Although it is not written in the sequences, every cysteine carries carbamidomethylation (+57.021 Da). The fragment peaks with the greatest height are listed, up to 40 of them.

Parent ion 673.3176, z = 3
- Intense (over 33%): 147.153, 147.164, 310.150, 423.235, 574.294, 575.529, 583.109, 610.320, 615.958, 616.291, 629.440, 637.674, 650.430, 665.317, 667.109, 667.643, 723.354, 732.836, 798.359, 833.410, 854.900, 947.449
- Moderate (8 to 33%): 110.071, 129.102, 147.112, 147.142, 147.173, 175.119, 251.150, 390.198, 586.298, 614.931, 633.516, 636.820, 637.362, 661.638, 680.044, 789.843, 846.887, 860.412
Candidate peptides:
1) TAHLMTTSNNNSNNKNEK (confidence 90%)
PTMs: none; Chemical formula: C79H132N28O32S; Theoretical neutral mass: 2016.9283 Da; Precursor mass error: +1.3 ppm; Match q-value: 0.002; Protein match: Shugoshin (SGO1, Q08490); Location: 458-475; Taxon: Saccharomyces cerevisiae; Measured neutral mass: 2016.931 Da; Stretches of unproven order: T1-A2, T6-N10, S12-K15, N16-E17
Fragment assignments:
H immonium 110.071
y1-H2O 129.102
y1 147.112
b3 310.150
y3 390.198
b4 423.235
y16+++ 615.958
y16+++ iso1 616.291
precursor-NH3+++ 667.643
y13++ 732.836
y14-NH3++ 789.843
y14++ 798.359
y7 833.410
y15++ 854.900
y8 947.449

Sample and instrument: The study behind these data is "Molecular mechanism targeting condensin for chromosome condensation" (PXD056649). The sample was obtained from Saccharomyces cerevisiae. Conditions of this sample: material: recombinant full-length Sgo1 with condensin holo-complex; treatment: BS3 crosslinking; extract: gel band, GluC then trypsin digest. Cleavage enzyme: trypsin. MS/MS acquired on Orbitrap Fusion Lumos.